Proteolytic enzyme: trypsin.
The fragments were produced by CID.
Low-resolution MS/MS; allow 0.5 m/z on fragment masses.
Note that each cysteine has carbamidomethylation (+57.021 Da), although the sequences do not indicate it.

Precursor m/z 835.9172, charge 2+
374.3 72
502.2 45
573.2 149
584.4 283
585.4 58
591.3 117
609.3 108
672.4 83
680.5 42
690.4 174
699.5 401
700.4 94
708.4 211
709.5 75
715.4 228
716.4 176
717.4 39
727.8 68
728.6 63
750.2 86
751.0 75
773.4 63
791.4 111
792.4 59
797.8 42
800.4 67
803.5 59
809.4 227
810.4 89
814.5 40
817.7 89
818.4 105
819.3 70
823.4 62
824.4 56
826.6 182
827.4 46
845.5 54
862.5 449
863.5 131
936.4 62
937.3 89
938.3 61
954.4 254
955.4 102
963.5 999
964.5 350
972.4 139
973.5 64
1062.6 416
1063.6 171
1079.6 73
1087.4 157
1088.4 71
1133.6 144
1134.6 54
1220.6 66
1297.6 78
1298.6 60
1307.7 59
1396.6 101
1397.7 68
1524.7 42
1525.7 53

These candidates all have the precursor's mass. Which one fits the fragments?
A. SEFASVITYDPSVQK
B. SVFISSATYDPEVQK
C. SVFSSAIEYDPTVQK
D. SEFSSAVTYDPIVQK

D, peptide SEFSSAVTYDPIVQK.

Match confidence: secure
What each peak is: y3 374.3 | y5 584.4 | y6 699.5 | y7 862.5 | y8 963.5 | y9 1062.6 | y10 1133.6 | y11 1220.6 | y12 1307.7 | y13++ 727.8 | b6 609.3 | b7 708.4 | b8 809.4 | b9 972.4 | b10 1087.4 | b12 1297.6 | b13 1396.6 | b14 1524.7 | y7-NH3 845.5 | b6-H2O 591.3 | b7-H2O 690.4 | b8-H2O 791.4 | b9-H2O 954.4 | y5 iso1 585.4 | y6 iso1 700.4 | b7 iso1 709.5 | b8 iso1 810.4 | y7 iso1 863.5 | b9-H2O iso1 955.4 | y8 iso1 964.5 | b9 iso1 973.5 | y9 iso1 1063.6 | b10 iso1 1088.4 | y10 iso1 1134.6 | b12 iso1 1298.6 | b13 iso1 1397.7